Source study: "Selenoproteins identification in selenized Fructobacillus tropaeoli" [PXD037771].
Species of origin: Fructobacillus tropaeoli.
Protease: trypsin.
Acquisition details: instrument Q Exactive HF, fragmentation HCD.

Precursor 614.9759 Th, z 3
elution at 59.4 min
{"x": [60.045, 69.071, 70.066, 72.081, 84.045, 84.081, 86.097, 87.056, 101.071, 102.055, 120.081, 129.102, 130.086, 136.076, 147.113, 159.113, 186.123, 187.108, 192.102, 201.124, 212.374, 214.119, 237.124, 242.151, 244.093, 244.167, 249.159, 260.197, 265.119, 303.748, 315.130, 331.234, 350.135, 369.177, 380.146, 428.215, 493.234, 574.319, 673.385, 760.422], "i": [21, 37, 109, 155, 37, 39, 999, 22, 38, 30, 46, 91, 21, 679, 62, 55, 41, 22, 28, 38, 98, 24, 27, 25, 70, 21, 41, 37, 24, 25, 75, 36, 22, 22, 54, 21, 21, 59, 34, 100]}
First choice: YTDLQDAYISVNEALK
Estimated confidence: confident
Lower-ranked matches: n/a
Modified residues: none | Theoretical neutral mass: 1841.9047 Da | Bond coverage: 9 of 15 | From protein: CTP synthase (pyrG, A0A3F3H0R7) | Protein's organism: Fructobacillus tropaeoli | Neutral mass: 1841.906 Da | Residues the ladder does not order: Y1-T2, Q5-I9, N12-E13
Ions assigned: 147.113: y1 +K, 260.197: y2 +L, 331.234: y3 +A, 574.319: y5 +NE, 673.385: y6 +V, 760.422: y7 +S, 265.119: b2 +YT, 380.146: b3 +D, 493.234: b4 +L, 129.102: y1-H2O, 130.086: y1-NH3, 237.124: a2, 159.113: internal-SV-CO, 186.123: internal-VN-CO, 187.108: internal-SV, 201.124: internal-IS, 214.119: internal-VN, 242.151: internal-LQ, 244.093: internal-QD, 315.130: internal-QDA, 350.135: internal-DAY, 428.215: internal-LQDA, 60.045: immonium S, 72.081: immonium V, 84.045: immonium E-H2O, 84.081: immonium K-NH3, 86.097: immonium L/I, 87.056: immonium N, 101.071: immonium Q, 102.055: immonium E, 136.076: immonium Y